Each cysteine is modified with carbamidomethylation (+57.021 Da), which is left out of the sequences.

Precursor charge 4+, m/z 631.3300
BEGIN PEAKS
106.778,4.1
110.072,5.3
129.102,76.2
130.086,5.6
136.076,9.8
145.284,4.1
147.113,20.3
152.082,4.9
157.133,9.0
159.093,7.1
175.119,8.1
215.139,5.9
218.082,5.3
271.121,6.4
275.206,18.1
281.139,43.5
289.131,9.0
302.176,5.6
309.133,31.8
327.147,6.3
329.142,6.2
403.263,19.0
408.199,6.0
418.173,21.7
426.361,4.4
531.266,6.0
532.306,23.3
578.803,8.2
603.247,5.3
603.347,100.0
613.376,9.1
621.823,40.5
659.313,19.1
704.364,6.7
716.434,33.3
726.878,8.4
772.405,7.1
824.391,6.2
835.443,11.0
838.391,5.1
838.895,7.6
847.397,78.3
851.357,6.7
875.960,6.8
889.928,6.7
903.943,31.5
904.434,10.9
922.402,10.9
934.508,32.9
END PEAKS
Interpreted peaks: [(147.113, "y1"), (275.206, "y2"), (403.263, "y4"), (532.306, "y5"), (603.347, "y6"), (302.176, "y6(2+)"), (716.434, "y7"), (726.878, "y14(2+)"), (875.960, "y17(2+)"), (289.131, "b2"), (418.173, "b3"), (531.266, "b4"), (659.313, "b6"), (772.405, "b7"), (704.364, "b13(2+)"), (847.397, "b16(2+)"), (903.943, "b17(2+)"), (129.102, "y1-18"), (130.086, "y1-17"), (271.121, "b2-18"), (838.391, "b16-18(2+)"), (838.895, "b16-17(2+)"), (329.142, "int. AEGA"), (110.072, "imm. H")]
Leading candidate: CKEIGAIAQVHAENGDLIAEGAKK
Match confidence: very high
Mods: only the fixed ones | Elemental formula: C107H180N32O36S | Mass error: -2.0 ppm | Backbone bonds with an ion: 14 of 23 | Protein: Dihydropyrimidinase (DPYS, Q14117) | Observed mass: 2521.291 Da

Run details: Sample species: Homo sapiens. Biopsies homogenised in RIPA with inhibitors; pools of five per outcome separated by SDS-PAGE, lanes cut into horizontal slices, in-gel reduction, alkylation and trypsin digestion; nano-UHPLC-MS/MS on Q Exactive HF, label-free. The sample: run type: fraction series; material: kidney cortex biopsy, pooled; fraction: gel slice 12. Enzyme: trypsin. Instrument for these spectra: Q Exactive HF.